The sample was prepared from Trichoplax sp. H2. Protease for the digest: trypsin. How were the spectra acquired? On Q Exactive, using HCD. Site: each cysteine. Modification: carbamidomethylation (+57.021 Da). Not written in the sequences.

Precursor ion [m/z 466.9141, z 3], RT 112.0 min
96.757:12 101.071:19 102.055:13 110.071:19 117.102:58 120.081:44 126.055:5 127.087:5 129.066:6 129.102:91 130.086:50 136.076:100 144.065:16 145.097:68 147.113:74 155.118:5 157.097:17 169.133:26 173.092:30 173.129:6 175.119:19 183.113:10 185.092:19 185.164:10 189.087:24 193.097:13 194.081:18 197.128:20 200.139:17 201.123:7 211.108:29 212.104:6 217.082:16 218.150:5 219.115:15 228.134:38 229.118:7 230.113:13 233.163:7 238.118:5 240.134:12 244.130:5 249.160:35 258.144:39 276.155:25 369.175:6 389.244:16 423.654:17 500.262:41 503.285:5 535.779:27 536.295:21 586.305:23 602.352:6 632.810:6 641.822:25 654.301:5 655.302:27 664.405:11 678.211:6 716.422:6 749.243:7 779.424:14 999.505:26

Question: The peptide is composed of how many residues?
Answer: Residues: 12.

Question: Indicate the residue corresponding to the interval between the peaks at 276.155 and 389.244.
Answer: The residue mass of leucine or isoleucine (L/I) is 113.084, which matches the gap of 113.089.

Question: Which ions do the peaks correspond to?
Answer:
147.113,y1+
276.155,y2+
389.244,y3+
664.405,y5+
779.424,y6+
999.505,y8+
500.262,y8++
535.779,y9++
586.305,y10++
228.134,b2+
129.102,y1-H2O+
130.086,y1-NH3+
258.144,y2-H2O+
641.822,y11-NH3++
211.108,b2-NH3+
200.139,a2+
129.066,int. AG
145.097,int. TA-CO
173.092,int. TA
212.104,int. QT-H2O
230.113,int. QT
244.130,int. DK
101.071,Q immonium
102.055,E immonium
120.081,F immonium
136.076,Y immonium

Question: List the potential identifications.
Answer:
1) VQTAGYDKFIEK [99%]

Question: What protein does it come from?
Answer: Uncharacterized protein (TRIADDRAFT_19184, B3RIY1, Trichoplax adhaerens), residues 80 to 91.

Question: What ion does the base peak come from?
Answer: The signal at m/z 136.076 corresponds to Y immonium, namely the immonium ion of tyrosine.

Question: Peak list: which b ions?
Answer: b2.